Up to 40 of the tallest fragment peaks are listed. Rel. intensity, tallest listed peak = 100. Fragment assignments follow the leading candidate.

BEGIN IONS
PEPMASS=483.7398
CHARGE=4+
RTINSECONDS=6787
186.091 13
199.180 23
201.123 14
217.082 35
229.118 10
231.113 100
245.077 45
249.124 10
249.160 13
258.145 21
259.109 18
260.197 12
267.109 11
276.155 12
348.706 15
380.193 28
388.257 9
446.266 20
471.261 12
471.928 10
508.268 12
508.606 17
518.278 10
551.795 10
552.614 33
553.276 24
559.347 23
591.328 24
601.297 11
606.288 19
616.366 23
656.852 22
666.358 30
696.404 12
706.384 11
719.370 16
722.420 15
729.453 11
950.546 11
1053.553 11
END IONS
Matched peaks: {"y(2) +EK": 276.155, "y(4) +AV": 446.266, "y(5) +L": 559.347, "y(6) +H": 696.404, "y(6) 2+": 348.706, "y(9) +EEV": 1053.553, "y(10) 2+ +K": 591.328, "y(11) 2+ +M": 656.852, "y(12) 2+ +V": 706.384, "y(12) 3+": 471.261, "y(14) 3+ +DE": 552.614, "y(2)-H2O": 258.145, "y(9)-H2O 2+": 518.278, "b(2)-H2O": 259.109, "a(2)": 249.124}
Call: EFDEVMKEEVHLAVEK (confidence 99%)
Modified residues: none
Elemental formula: C85H134N20O29S
Error: -2.3 ppm
Matched intensity: 33%
Cleavages seen: 9 of 15
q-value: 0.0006
Source protein: DUF505 domain-containing protein (aq_752, O66955)
Neutral mass: 1930.930 Da

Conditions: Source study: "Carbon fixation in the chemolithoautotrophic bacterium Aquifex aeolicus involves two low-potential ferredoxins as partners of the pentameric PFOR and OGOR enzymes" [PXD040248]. The biological source of the sample is Aquifex aeolicus. Experimental condition: strain: VF5; material: cells; medium: SME mineral medium with thiosulfate under H2/CO2; time: late exponential phase; extract: total protein extract (5% SDS), S-Trap digestion. Enzyme: trypsin. Instrument and fragmentation method: Q Exactive, HCD.